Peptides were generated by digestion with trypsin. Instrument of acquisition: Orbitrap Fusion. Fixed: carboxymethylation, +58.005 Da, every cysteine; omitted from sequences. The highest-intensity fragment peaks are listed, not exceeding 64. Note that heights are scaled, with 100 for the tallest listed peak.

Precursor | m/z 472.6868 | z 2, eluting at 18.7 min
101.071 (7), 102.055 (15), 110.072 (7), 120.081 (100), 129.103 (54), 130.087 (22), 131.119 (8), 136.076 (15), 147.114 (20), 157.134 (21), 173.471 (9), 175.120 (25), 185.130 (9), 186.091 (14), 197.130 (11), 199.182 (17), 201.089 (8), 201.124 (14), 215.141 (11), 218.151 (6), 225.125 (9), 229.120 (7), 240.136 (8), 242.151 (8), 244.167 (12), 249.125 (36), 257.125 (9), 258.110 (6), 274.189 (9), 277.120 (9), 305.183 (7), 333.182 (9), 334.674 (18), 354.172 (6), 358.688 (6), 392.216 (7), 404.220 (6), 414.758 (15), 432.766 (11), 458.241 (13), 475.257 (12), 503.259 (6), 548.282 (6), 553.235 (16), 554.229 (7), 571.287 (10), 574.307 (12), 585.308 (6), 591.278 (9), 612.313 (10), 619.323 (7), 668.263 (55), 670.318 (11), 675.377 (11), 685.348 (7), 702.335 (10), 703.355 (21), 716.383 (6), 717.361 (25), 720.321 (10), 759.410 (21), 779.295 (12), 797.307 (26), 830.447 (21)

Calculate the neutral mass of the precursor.
Take the m/z, subtract 1.00728, multiply what remains by 2, and you get 943.359 Da.

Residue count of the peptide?
It has 8 residues.

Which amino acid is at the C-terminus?
K = lysine.

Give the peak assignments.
{"120.081": "F immonium", "668.263": "y6", "129.103": "y1-18", "249.125": "a2", "797.307": "y7", "130.087": "y1-17", "147.114": "y1", "553.235": "y5", "102.055": "E immonium", "201.124": "y2-17", "779.295": "y7-18", "277.120": "b2", "392.216": "y4", "305.183": "y3", "218.151": "y2"}

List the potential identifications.
FEDCSSAK (confidence 0.99)

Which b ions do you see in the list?
b2.

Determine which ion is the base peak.
Peak at m/z 120.081, assigned F immonium: the immonium ion of phenylalanine.

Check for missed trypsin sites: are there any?
The peptide contains none.